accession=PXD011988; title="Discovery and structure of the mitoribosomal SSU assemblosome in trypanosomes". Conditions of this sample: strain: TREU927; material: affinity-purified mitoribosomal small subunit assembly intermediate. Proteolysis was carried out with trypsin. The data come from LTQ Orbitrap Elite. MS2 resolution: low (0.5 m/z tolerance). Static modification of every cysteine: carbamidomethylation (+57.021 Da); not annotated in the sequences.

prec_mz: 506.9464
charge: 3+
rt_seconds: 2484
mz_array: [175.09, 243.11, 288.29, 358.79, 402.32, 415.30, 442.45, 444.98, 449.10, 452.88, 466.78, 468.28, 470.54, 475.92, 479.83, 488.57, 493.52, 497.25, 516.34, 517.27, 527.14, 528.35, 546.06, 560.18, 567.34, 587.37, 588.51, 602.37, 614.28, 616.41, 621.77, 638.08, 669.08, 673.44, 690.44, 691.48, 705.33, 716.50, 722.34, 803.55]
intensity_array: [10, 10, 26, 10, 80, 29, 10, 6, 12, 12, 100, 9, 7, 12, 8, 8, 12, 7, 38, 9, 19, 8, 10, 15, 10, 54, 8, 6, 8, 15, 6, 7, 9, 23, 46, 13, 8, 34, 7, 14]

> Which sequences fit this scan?
  RIADAYLEADILR 0.99

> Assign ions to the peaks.
175.09 (y1), 288.29 (y2), 516.34 (y4), 587.37 (y5), 716.50 (y6), 358.79 (y6²⁺), 415.30 (y7²⁺), 497.25 (y8²⁺), 690.44 (b6), 803.55 (b7), 402.32 (b7²⁺), 466.78 (b8²⁺), 560.18 (b10²⁺), 493.52 (b9-H2O²⁺), 616.41 (b11²⁺ or y11-H2O²⁺), 517.27 (y4+i), 588.51 (y5+i), 691.48 (b6+i)

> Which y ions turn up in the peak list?
y1, y2, y4, y5, y6, y7 and y8.

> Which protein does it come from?
RESC1/2 CYTH-like domain-containing protein (28H13.250, Q586X1), residues 367 to 379.

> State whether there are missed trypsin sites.
Yes, 1; the enzyme did not cut after R1.

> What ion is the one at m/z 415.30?
m/z 415.30 is assigned as y7²⁺, that is, the last 7 residues (LEADILR), charge 2+.